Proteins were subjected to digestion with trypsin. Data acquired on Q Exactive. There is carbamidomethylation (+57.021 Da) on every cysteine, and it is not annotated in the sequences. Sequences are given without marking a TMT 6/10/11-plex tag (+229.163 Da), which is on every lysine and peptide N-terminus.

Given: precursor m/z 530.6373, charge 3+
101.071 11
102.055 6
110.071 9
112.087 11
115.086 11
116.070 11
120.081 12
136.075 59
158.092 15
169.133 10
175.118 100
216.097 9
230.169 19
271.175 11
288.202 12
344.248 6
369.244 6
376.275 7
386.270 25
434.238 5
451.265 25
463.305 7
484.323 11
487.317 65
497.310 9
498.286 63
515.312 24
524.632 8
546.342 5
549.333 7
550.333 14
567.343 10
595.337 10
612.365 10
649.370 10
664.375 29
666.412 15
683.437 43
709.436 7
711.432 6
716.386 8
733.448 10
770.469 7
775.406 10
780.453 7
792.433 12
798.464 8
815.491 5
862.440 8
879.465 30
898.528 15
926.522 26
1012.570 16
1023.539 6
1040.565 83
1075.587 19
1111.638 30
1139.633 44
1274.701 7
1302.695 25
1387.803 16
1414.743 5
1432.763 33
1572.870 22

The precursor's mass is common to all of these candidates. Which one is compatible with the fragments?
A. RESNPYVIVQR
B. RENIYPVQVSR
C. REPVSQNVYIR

Best fit: C
Matched ions (b and y): 5 for A, 4 for B and 17 for C.

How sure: 0.99
Fragment ions:
  175.118 y1
  1040.565 b7
  487.317 a2
  498.286 b2-NH3
  136.075 imm Y
  1139.633 b8
  683.437 a4
  1111.638 a8
  879.465 y7
  664.375 y5
  926.522 b6
  451.265 y3
  1302.695 b9
  386.270 b1
  515.312 b2
  230.169 tag ion
  1075.587 y9
  1012.570 a7
  898.528 a6
  158.092 y1-NH3
  550.333 y4
  288.202 y2
  792.433 y6
  112.087 imm R-NH3
  271.175 y2-NH3
  101.071 imm Q
  595.337 b3-NH3
  612.365 b3
  775.406 y6-NH3
  216.097 int. SQ
  798.464 b5
  862.440 y7-NH3
  524.632 p-H2O+++
  770.469 a5
  1274.701 a9
  780.453 b5-H2O
  711.432 b4
  1023.539 b7-NH3
  102.055 imm E
  434.238 y3-NH3